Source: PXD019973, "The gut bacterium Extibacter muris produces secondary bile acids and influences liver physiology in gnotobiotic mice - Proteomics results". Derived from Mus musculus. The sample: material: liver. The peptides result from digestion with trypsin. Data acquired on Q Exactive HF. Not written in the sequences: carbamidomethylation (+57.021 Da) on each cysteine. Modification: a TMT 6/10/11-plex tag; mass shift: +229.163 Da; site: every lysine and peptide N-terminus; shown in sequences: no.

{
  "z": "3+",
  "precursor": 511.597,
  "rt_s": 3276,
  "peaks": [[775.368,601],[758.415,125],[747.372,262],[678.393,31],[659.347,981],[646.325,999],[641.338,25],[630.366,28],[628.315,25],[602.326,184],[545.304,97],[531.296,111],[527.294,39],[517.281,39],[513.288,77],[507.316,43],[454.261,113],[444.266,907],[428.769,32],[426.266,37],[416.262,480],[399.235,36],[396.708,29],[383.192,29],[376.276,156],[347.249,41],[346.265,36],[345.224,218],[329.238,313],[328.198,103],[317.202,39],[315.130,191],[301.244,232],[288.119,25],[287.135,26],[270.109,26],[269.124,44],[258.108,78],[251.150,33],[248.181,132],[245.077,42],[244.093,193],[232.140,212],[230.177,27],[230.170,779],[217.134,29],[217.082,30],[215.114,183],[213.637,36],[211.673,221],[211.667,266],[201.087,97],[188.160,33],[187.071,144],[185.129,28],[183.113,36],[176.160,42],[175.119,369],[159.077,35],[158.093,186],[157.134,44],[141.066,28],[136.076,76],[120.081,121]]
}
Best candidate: VN[Deamidated]SDEVGGEALGR
Match probability: 0.99
Formula: C60[13C]4H106N17[15N]O25; Calculated mass: 1531.7681 Da; Cleavages seen: 12 of 12; Measured neutral mass: 1531.769 Da; Stretches of unproven order: none
Peak labels: 157.134 [internal AL-CO], 158.093 [y1-NH3], 159.077 [internal GE-CO], 175.119 [y1], 185.129 [internal AL], 187.071 [internal GE], 201.087 [internal EA], 215.114 [y2-NH3], 217.082 [internal DE-CO], 230.170 [tag ion], 232.140 [y2], 244.093 [internal GGE], 245.077 [internal DE], 258.108 [internal GEA], 301.244 [a1], 315.130 [internal GGEA], 328.198 [y3-NH3], 329.238 [b1], 345.224 [y3], 399.235 [y4-NH3], 416.262 [y4], 444.266 [b2], 513.288 [b3-H2O], 527.294 [y5-H2O], 531.296 [b3], 545.304 [y5], 602.326 [y6], 628.315 [b4-H2O], 641.338 [y7-H2O], 646.325 [b4], 659.347 [y7], 747.372 [a5], 758.415 [y8], 775.368 [b5]